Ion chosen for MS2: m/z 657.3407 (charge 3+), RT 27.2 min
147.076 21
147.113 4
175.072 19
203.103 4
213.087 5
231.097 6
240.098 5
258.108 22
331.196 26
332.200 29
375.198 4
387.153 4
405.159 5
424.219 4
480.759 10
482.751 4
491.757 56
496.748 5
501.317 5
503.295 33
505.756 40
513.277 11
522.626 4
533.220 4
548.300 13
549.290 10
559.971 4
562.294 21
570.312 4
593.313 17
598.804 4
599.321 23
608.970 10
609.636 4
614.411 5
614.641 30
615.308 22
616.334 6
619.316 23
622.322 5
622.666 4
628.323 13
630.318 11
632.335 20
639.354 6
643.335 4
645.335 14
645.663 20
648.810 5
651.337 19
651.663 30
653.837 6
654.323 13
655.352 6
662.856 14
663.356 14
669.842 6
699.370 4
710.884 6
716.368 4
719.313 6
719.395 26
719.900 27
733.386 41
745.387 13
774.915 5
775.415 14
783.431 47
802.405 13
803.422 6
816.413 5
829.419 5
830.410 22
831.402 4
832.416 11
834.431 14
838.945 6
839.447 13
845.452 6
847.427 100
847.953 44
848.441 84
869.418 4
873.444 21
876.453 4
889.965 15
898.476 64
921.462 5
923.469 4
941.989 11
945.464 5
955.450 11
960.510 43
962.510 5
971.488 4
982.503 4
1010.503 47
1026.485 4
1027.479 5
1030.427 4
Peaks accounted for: 147.113 = y1, 503.295 = y4, 632.335 = y5, 733.386 = y6, 847.427 = y7, 424.219 = y7^2, 960.510 = y8, 480.759 = y8^2, 549.290 = y9^2, 662.856 = y11^2, 719.395 = y12^2, 783.431 = y13^2, 847.953 = y14^2, 898.476 = y15^2, 599.321 = y15^3, 941.989 = y16^2, 175.072 = b2, 405.159 = b4, 533.220 = b5, 802.405 = b7, 873.444 = b8, 1010.503 = b9, 505.756 = b9^2, 562.294 = b10^2, 619.316 = b11^2, 669.842 = b12^2, 615.308 = y5-NH3, 829.419 = y7-H2O, 830.410 = y7-NH3, 710.884 = y12-NH3^2, 774.915 = y13-NH3^2, 838.945 = y14-H2O^2, 839.447 = y14-NH3^2, 889.965 = y15-NH3^2, 258.108 = b3-H2O, 387.153 = b4-H2O, 496.748 = b9-H2O^2, 147.076 = a2, 845.452 = a8, 982.503 = a9, 651.337 = p-H2O^3, 651.663 = p-NH3^3, 203.103 = int(TE-CO), 213.087 = int(TE-H2O), 231.097 = int(TE), 663.356 = y11^2 13C, 719.900 = y12^2 13C
Possible sequences:
* SSTEQIRAHLNTEAREK (0.99)
Modified residues: none
Elemental formula: C80H136N28O30
Calculated monoisotopic mass: 1968.9977 Da
Error: +1.3 ppm
Share of listed intensity explained: 63%
Bond coverage: 14 of 16
From protein: Autism susceptibility gene 2 protein (AUTS2, Q8WXX7)
Location: 871-887
Precursor neutral mass: 1969.000 Da
Residues the ladder does not order: A14-E16

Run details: The biological source of the sample is Homo sapiens. The peptides result from digestion with trypsin. The experiment used HCD for fragmentation.